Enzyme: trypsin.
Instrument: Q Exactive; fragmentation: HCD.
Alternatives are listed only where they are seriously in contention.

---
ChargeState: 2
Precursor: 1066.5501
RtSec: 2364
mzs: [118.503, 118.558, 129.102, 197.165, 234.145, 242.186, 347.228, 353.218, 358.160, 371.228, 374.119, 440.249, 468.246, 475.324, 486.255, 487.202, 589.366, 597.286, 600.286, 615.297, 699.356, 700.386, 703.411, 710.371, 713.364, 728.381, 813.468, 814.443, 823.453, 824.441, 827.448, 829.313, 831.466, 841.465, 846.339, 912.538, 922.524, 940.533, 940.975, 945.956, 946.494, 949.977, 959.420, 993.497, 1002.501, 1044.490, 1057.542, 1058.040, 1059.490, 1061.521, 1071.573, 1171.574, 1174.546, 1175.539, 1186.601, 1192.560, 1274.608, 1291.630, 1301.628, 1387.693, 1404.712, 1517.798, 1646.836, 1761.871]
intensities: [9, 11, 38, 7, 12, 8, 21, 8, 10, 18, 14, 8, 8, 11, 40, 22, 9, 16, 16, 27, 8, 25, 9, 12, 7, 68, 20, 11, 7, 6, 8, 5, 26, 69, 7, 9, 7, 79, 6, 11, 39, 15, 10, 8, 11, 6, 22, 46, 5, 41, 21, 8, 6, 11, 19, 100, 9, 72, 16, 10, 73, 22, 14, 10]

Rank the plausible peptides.
  KLEDEILVMDDQNNKLSK, probability 99%

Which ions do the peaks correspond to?
129.102 y1-18; 234.145 y2; 242.186 b2; 347.228 y3; 353.218 b3-18; 358.160 internal LED; 371.228 b3; 374.119 internal EDE; 468.246 b4-18; 475.324 y4; 486.255 b4; 487.202 internal LEDE; 589.366 y5; 597.286 b5-18; 615.297 b5; 700.386 a6; 703.411 y6; 710.371 b6-18; 728.381 b6; 813.468 a7; 814.443 y7-17; 823.453 b7-18; 824.441 b7-17; 831.466 y7; 841.465 b7; 912.538 a8; 922.524 b8-18; 940.533 b8; 940.975 b16-18(2+); 945.956 y16(2+); 946.494 y8; 949.977 b16(2+); 993.497 b17(2+); 1002.501 y17(2+); 1044.490 y9-17; 1057.542 parent-18(2+); 1058.040 parent-17(2+); 1061.521 y9; 1071.573 b9; 1174.546 y10-18; 1175.539 y10-17; 1186.601 b10; 1192.560 y10; 1274.608 y11-17; 1291.630 y11; 1301.628 b11; 1387.693 y12-17; 1404.712 y12; 1517.798 y13; 1646.836 y14; 1761.871 y15

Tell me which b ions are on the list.
b2, b3, b4, b5, b6, b7, b8, b9, b10, b11, b16 and b17.

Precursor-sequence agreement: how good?
Theoretical m/z = 1066.5488, thus error = +1.2 ppm.

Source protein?
Myosin-11 (MYH11, P35749), residues 982 to 999.